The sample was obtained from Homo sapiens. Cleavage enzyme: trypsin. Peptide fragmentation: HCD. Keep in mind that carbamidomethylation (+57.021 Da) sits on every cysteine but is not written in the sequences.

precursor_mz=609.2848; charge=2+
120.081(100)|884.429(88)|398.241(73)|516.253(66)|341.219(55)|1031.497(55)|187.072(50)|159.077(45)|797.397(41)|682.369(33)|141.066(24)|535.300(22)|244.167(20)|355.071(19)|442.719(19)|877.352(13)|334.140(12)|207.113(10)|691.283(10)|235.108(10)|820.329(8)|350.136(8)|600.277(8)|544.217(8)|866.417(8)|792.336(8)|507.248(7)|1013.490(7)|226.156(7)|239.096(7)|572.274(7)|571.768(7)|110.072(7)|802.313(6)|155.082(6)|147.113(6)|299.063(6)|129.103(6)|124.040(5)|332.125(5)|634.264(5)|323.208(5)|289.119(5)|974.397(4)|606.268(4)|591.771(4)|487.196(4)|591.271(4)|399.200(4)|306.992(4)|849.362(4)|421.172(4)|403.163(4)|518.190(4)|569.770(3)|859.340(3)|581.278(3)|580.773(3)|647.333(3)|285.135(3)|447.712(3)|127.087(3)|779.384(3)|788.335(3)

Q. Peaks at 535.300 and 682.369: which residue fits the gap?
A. The gap equals 147.069 and corresponds to phenylalanine (F), which has a residue mass of 147.068.

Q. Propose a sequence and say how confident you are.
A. {"GEFSDFHGPPK": "99%"}

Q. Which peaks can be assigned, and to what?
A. 110.07 (immonium H) | 120.08 (immonium F) | 127.09 (int. GP-CO) | 129.10 (y1-H2O) | 147.11 (y1) | 155.08 (int. GP) | 159.08 (a2) | 187.07 (b2) | 207.11 (int. FS-CO) | 226.16 (y2-H2O) | 235.11 (int. FS) | 244.17 (y2) | 285.14 (int. FH) | 323.21 (y3-H2O) | 332.13 (int. FSD-H2O) | 334.14 (b3) | 341.22 (y3) | 350.14 (int. FSD) | 398.24 (y4) | 399.20 (y7++) | 403.16 (b4-H2O) | 421.17 (b4) | 442.72 (y8++) | 487.20 (int. SDFH) | 507.25 (y9-H2O++) | 516.25 (y9++) | 518.19 (b5-H2O) | 535.30 (y5) | 571.77 (y10-H2O++) | 572.27 (y10-H2O++ M+1) | 580.77 (y10++) | 581.28 (y10++ M+1) | 600.28 (precursor-H2O++) | 682.37 (y6) | 779.38 (y7-H2O) | 792.34 (a7) | 797.40 (y7) | 802.31 (b7-H2O) | 820.33 (b7) | 859.34 (b8-H2O) | 866.42 (y8-H2O) | 877.35 (b8) | 884.43 (y8) | 974.40 (b9) | 1013.49 (y9-H2O) | 1031.50 (y9)